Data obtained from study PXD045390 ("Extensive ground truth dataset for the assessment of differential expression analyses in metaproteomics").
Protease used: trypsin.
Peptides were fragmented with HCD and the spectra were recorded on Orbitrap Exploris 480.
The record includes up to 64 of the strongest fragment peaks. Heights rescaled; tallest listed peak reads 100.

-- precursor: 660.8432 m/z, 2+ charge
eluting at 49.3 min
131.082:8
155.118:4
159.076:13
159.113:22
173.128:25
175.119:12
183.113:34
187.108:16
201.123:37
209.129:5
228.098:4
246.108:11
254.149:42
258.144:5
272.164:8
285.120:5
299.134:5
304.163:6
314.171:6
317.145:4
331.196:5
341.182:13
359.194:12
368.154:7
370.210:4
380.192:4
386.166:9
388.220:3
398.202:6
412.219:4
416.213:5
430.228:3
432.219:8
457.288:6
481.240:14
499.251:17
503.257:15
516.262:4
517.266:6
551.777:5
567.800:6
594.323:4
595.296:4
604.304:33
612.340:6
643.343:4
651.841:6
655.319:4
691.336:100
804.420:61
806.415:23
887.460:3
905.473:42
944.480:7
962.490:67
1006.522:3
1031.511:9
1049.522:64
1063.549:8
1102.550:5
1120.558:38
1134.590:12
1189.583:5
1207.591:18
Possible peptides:
1) LSASGTLSTAQER (very strong)
Modified residues: none; Calculated monoisotopic mass: 1319.6681 Da; Precursor error: +2.8 ppm; Cleavages seen: 12 of 12; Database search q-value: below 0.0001; Measured neutral mass: 1319.672 Da; Order not fixed by the main ion series: none
Fragment ions: y1 (175.119), y2 (304.163), y3 (432.219), y4 (503.257), y5 (604.304), y6 (691.336), y7 (804.420), y8 (905.473), y9 (962.490), y10 (1049.522), y11 (1120.558), y12 (1207.591), b2 (201.123), b3 (272.164), b4 (359.194), b5 (416.213), b6 (517.266), y8-18 (887.460), y9-18 (944.480), y10-18 (1031.511), y10-18^2+ (516.262), y11-18 (1102.550), y11-18^2+ (551.777), y12-18 (1189.583), y12-18^2+ (595.296), b2-18 (183.113), b3-18 (254.149), b4-18 (341.182), b5-18 (398.202), b6-18 (499.251), b7-18 (612.340), a2 (173.128), a4 (331.196), a5 (388.220), p-18^2+ (651.841), SA-28 internal (131.082), SA internal (159.076), SAS-18 internal (228.098), SAS internal (246.108), ASGT internal (317.145)
Apparently also in the isolation window: SVAGTVFSDGKPR, 2+, precursor 660.85. Ions: b2 (187.108), b3 (258.144), y4 (457.288), y7 (806.415), y10 (1063.549), y11 (1134.590)